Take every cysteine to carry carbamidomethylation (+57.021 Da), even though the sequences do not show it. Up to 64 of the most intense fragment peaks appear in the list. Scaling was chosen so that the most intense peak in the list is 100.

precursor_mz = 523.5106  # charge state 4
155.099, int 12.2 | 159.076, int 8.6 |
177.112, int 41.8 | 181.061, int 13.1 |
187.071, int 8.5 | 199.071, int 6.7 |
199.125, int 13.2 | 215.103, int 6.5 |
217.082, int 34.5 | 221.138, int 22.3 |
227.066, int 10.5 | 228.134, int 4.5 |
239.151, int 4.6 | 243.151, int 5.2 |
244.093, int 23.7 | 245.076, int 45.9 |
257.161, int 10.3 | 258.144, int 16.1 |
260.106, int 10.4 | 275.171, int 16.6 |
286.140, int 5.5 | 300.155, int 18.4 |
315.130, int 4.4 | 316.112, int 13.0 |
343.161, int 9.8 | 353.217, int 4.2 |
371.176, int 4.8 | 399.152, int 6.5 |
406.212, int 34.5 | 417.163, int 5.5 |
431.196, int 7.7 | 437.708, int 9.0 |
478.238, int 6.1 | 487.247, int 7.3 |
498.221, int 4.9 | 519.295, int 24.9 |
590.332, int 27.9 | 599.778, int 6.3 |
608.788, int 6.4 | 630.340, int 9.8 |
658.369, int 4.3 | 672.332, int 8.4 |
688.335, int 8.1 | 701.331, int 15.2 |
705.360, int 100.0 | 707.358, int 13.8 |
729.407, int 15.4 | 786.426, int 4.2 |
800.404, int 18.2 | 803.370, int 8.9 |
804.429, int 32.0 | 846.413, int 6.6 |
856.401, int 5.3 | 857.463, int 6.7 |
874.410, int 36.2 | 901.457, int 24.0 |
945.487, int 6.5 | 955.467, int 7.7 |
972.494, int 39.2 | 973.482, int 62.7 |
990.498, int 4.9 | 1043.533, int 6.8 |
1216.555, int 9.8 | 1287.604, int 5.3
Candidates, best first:
#1 DEATVRMAVQDAVDALMQK | very strong
Molecular formula: C86H147N25O31S2 | Calculated mass: 2090.0136 Da | Bonds covered: 15 of 18 | From protein: Ran GTPase-activating protein 1 (RANGAP1, P46060) | Protein's organism: Homo sapiens | Precursor neutral mass: 2090.013 Da
What each peak is: {"internal-DA-CO": 159.076, "internal-DA": 187.071, "internal-VD": 215.103, "a2": 217.082, "b2-H2O": 227.066, "internal-VQ": 228.134, "internal-QD": 244.093, "b2": 245.076, "y2-H2O": 257.161, "y2-NH3": 258.144, "internal-MQ": 260.106, "y2": 275.171, "internal-DAV": 286.140, "internal-DAL": 300.155, "internal-QDA": 315.130, "b3": 316.112, "internal-VQD": 343.161, "b4-H2O": 399.152, "y3": 406.212, "b4": 417.163, "internal-DALM": 431.196, "b8(2+)": 437.708, "b9-H2O(2+)": 478.238, "b9(2+)": 487.247, "b5-H2O": 498.221, "y4": 519.295, "y5": 590.332, "b11-H2O(2+)": 599.778, "b11(2+)": 608.788, "b6": 672.332, "y6-NH3": 688.335, "y6": 705.360, "y7-H2O": 786.426, "b7": 803.370, "y7": 804.429, "a8": 846.413, "b8-H2O": 856.401, "y8-H2O": 857.463, "b8": 874.410, "a9": 945.487, "b9-H2O": 955.467, "y9-H2O": 972.494, "b9": 973.482, "y9": 990.498, "b11": 1216.555, "b12": 1287.604}

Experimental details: The sample is from Homo sapiens. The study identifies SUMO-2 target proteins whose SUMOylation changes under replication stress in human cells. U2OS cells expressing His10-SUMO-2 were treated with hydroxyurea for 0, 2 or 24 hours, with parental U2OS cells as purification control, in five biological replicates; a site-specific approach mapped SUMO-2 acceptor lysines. The sample was digested using trypsin. Fragmentation technique: HCD.